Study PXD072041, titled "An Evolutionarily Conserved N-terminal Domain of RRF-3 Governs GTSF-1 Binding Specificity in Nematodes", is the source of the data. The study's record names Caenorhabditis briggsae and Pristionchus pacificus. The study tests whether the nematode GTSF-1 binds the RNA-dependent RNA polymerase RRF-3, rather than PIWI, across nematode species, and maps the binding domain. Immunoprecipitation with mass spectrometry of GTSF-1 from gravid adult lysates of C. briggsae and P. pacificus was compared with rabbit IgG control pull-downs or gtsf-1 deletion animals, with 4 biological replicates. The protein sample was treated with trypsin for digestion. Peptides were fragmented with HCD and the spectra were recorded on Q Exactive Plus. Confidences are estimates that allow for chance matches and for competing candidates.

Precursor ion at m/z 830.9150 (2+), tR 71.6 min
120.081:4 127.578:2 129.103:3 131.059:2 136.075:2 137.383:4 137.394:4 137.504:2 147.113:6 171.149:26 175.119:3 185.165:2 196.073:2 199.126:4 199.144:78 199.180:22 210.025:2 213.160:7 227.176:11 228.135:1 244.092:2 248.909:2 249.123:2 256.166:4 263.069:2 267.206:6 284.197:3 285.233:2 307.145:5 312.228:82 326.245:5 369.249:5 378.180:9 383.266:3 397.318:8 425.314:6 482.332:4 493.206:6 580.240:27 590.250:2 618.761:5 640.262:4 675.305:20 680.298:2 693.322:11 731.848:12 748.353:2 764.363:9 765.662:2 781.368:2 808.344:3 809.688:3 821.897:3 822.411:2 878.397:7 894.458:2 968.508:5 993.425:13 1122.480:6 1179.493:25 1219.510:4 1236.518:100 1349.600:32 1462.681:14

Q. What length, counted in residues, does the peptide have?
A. Length: 16 residues.

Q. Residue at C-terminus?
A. K, that is, lysine.

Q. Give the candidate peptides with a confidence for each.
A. VVLIGGEDNAISDAC[+57.0215]K
Posterior probability: 99%

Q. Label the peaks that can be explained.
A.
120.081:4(unknown) 127.578:2(unknown) 129.103:3(y1-H2O) 131.059:2(unknown) 136.075:2(unknown) 137.383:4(unknown) 137.394:4(unknown) 137.504:2(unknown) 147.113:6(y1) 171.149:26(a2) 175.119:3(unknown) 185.165:2(internal VL-CO) 196.073:2(unknown) 199.126:4(unknown) 199.144:78(b2) 199.180:22(internal LI-CO) 210.025:2(unknown) 213.160:7(internal VL) 227.176:11(internal LI) 228.135:1(internal IGG) 244.092:2(internal GGE) 248.909:2(unknown) 249.123:2(unknown) 256.166:4(unknown) 263.069:2(unknown) 267.206:6(unknown) 284.197:3(internal LIG) 285.233:2(unknown) 307.145:5(y2) 312.228:82(b3) 326.245:5(internal VLI) 369.249:5(unknown) 378.180:9(y3) 383.266:3(internal VLIG) 397.318:8(a4) 425.314:6(b4) 482.332:4(b5) 493.206:6(y4) 580.240:27(y5) 590.250:2(y11^2) 618.761:5(y12^2) 640.262:4(unknown) 675.305:20(y13^2) 680.298:2(unknown) 693.322:11(y6) 731.848:12(y14^2) 748.353:2(unknown) 764.363:9(y7) 765.662:2(unknown) 781.368:2(unknown) 808.344:3(unknown) 809.688:3(unknown) 821.897:3(unknown) 822.411:2(parent-NH3^2) 878.397:7(y8) 894.458:2(unknown) 968.508:5(b10) 993.425:13(y9) 1122.480:6(y10) 1179.493:25(y11) 1219.510:4(unknown) 1236.518:100(y12) 1349.600:32(y13) 1462.681:14(y14)

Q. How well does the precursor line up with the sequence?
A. m/z calculated: 830.9142. Resulting error: +1.0 ppm.

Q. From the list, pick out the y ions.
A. y1, y2, y3, y4, y5, y6, y7, y8, y9, y10, y11, y12, y13 and y14.

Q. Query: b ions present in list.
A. b2, b3, b4, b5 and b10.

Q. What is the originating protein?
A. K Homology domain containing protein (WBGene00094439, A0A2A6CEX7, Pristionchus pacificus), residues 207 to 222.